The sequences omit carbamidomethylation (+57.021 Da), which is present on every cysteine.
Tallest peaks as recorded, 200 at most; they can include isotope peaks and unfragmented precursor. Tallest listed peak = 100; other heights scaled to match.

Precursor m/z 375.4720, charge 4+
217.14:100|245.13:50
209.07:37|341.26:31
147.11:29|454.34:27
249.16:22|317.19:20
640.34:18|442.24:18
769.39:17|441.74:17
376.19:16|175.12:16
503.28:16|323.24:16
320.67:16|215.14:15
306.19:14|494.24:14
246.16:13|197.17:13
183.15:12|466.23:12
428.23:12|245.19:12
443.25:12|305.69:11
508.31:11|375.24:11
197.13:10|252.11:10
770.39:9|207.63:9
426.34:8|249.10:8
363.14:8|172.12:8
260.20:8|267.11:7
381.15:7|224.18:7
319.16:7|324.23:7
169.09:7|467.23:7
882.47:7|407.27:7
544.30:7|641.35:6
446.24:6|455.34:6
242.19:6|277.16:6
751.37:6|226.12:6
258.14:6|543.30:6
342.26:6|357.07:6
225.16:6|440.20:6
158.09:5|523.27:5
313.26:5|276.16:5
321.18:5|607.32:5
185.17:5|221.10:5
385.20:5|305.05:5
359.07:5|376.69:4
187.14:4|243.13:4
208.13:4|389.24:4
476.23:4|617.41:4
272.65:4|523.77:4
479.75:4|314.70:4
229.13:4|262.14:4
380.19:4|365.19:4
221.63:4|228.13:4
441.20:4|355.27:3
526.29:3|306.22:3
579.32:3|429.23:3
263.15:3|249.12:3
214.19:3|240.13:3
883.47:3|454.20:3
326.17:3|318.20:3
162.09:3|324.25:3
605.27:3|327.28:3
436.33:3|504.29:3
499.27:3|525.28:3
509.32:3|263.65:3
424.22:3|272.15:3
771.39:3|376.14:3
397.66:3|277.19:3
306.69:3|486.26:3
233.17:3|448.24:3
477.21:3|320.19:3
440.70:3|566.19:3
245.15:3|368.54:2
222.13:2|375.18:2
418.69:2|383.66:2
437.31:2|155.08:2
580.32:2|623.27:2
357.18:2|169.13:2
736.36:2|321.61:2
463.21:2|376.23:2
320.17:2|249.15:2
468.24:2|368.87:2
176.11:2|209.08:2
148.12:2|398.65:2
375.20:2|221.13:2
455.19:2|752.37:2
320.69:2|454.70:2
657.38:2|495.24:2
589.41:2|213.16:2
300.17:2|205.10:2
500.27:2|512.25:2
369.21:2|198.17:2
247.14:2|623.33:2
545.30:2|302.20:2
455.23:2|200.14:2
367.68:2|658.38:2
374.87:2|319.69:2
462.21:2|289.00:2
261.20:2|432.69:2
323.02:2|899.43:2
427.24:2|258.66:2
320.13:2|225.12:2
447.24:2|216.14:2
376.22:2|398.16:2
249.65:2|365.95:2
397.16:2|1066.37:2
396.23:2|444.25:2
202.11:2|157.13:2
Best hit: KLVLYLEHNLEK
Confidence: 99%
Elemental formula: C70H115N17O19
Theoretical neutral mass: 1497.8555 Da
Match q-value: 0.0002
Measured neutral mass: 1497.859 Da
Residues the ladder does not order: K1-L2
Identified fragments:
y1	147.11
y1 M+1	148.12
a2	214.19
b2-H2O	224.18
b2-NH3	225.16
b2	242.19
y2-H2O	258.14
y2	276.16
a3	313.26
y5^2	320.67
y5^2 M+1	321.18
b3-H2O	323.24
b3-NH3	324.23
b3-H2O M+1	324.25
b3	341.26
b3 M+1	342.26
int NLE	357.18
int EHN-H2O	363.14
int HNL	365.19
int LEH	380.19
int EHN	381.15
y6^2	385.20
y3	389.24
a4	426.34
b4-H2O	436.33
b4-NH3	437.31
y7^2	441.74
y7^2 M+1	442.24
b4	454.34
y4-NH3	486.26
int LEHN	494.24
int LEHN M+1	495.24
y4	503.28
y4 M+1	504.29
y8^2	523.27
y8^2 M+1	523.77
a5	589.41
b5	617.41
y5	640.34
y5 M+1	641.35
y6-H2O	751.37
y6-H2O M+1	752.37
y6	769.39
y6 M+1	770.39
y6 M+2	771.39
y7	882.47
y7 M+1	883.47

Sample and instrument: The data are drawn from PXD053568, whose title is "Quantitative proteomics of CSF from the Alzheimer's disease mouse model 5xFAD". The specimen is from Mus musculus. The study tests how amyloid pathology in the 5xFAD Alzheimer's disease mouse model changes the cerebrospinal fluid proteome, using an improved CSF collection method. CSF from 7-month-old 5xFAD mice and wild-type littermates (n = 5 each) was analysed by label-free LC-MS/MS with both data-dependent and data-independent acquisition. Sample conditions: material: cerebrospinal fluid. Cleaved with trypsin. Setup: Q Exactive HF, HCD.